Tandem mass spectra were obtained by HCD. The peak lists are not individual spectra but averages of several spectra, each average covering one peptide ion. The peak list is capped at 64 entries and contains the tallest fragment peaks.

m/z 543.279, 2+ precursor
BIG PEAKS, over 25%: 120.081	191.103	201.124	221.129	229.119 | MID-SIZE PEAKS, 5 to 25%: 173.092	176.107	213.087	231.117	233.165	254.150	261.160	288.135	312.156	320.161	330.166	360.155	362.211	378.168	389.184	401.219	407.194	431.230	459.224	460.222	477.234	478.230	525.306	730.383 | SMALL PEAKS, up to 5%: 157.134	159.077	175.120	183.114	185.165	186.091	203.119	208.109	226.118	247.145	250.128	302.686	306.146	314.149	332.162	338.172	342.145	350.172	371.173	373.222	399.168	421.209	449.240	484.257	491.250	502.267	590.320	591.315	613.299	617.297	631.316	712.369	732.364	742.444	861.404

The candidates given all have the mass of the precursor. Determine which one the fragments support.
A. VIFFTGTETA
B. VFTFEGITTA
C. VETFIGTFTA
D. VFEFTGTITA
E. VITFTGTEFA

(C)

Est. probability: 0.99
Annotation:
191.10 → y2
338.17 → y3
229.12 → b2
330.17 → b3
477.23 → b4
590.32 → b5
173.09 → y2-18
320.16 → y3-18
421.21 → y4-18
478.23 → y5-18
591.32 → y6-18
312.16 → b3-18
459.22 → b4-18
730.38 → b7-18
201.12 → a2
449.24 → a4
159.08 → internal GT
233.17 → internal FI-28
261.16 → internal FI
288.14 → internal GTF-18
306.15 → internal GTF
332.16 → internal TFT-18
350.17 → internal TFT
360.16 → internal ETF-18
362.21 → internal TFI
378.17 → internal ETF
407.19 → internal GTFT
491.25 → internal ETFI
120.08 → Imm-F
460.22 → b4-18 iso1